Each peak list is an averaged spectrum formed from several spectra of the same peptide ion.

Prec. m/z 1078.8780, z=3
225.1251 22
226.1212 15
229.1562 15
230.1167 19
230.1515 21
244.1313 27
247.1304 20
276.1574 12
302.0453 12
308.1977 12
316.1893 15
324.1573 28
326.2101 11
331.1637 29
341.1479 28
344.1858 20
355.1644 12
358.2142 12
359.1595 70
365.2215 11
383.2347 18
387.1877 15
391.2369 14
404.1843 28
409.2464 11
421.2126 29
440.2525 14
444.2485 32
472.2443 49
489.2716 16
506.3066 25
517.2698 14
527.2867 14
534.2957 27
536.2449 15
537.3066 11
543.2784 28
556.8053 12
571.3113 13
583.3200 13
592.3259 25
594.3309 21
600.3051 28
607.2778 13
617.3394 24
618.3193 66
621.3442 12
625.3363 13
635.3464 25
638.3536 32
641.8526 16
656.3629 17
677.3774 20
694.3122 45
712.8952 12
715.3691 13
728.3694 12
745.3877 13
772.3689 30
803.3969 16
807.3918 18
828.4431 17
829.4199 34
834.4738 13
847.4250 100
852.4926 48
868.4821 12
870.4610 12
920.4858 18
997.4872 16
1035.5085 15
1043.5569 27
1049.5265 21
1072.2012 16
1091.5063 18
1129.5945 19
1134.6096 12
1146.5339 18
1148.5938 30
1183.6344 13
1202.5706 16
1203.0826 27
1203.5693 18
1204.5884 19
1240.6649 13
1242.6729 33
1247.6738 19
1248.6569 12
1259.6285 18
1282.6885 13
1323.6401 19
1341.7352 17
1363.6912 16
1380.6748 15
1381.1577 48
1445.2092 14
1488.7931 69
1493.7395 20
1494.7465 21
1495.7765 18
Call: SITK[Crotonyl]DQIIEAVAAM[Oxidation]SVMDVVELISAMEEK
Posterior probability: 75%
Alternative assignments: SITK[Crotonyl]DQIIEAVAAMSVM[Oxidation]DVVELISAMEEK - 10%
Positional isomers that this scan does not fully resolve.
What each peak is, taking the likeliest candidate: y2 at 276.1574, y4 at 536.2449, y5 at 607.2778, y6 at 694.3122, y7 at 807.3918, y8 at 920.4858, y9 at 1049.5265, y10 at 1148.5938, y11 at 1247.6738, y13 at 1493.7395, y3-H2O at 387.1877, b11-NH3++ at 625.3363, b19-NH3++ at 1035.5085, y11 M+1 at 1248.6569, y13 M+1 at 1494.7465

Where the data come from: The sample material stems from Escherichia coli. Method used for fragmentation: HCD.